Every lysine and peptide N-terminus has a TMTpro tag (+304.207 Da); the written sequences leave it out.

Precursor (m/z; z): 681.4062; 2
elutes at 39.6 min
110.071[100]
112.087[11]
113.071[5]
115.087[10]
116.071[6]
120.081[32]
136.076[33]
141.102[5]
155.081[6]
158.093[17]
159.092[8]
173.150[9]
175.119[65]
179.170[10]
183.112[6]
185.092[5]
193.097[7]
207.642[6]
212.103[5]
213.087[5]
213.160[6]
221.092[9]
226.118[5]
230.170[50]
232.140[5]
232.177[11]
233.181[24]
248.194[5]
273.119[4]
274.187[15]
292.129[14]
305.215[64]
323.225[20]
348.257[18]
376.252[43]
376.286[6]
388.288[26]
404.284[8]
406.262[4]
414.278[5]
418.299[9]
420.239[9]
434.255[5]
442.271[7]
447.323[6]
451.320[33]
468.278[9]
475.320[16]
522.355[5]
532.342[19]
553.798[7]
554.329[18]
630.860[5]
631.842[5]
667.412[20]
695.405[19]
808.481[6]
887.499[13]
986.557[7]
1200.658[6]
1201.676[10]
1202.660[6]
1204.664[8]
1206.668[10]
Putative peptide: AVGYICK
Match confidence: 99%
Mods: only the fixed ones; Molecular formula: C50[13C]14H106N10[15N]4O15S; Explained intensity: 33%; Source protein: N-acylneuraminate cytidylyltransferase (CMAS, Q8NFW8); Protein positions: 400-406; Organism: Homo sapiens; Precursor neutral mass: 1360.798 Da; Residues the ladder does not order: none
What each peak is:
110.071[100] "?"
112.087[11] "?"
113.071[5] "?"
115.087[10] "?"
116.071[6] "?"
120.081[32] "?"
136.076[33] "Y immonium"
141.102[5] "?"
155.081[6] "?"
158.093[17] "?"
159.092[8] "?"
173.150[9] "?"
175.119[65] "?"
179.170[10] "?"
183.112[6] "?"
185.092[5] "?"
193.097[7] "?"
207.642[6] "?"
212.103[5] "?"
213.087[5] "?"
213.160[6] "?"
221.092[9] "?"
226.118[5] "?"
230.170[50] "?"
232.140[5] "?"
232.177[11] "?"
233.181[24] "?"
248.194[5] "?"
273.119[4] "?"
274.187[15] "?"
292.129[14] "?"
305.215[64] "tag ion"
323.225[20] "?"
348.257[18] "a1"
376.252[43] "b1"
376.286[6] "?"
388.288[26] "?"
404.284[8] "?"
406.262[4] "?"
414.278[5] "?"
418.299[9] "?"
420.239[9] "?"
434.255[5] "?"
442.271[7] "?"
447.323[6] "a2"
451.320[33] "y1"
468.278[9] "?"
475.320[16] "b2"
522.355[5] "?"
532.342[19] "b3"
553.798[7] "?"
554.329[18] "y2"
630.860[5] "?"
631.842[5] "?"
667.412[20] "y3"
695.405[19] "b4"
808.481[6] "b5"
887.499[13] "y5"
986.557[7] "?"
1200.658[6] "?"
1201.676[10] "?"
1202.660[6] "?"
1204.664[8] "?"
1206.668[10] "?"

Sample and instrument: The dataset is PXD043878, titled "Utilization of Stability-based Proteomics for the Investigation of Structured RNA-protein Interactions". Sample origin: Homo sapiens. Protein digestion was performed with trypsin. Fragment spectra were generated by HCD and measured on Orbitrap Exploris 480.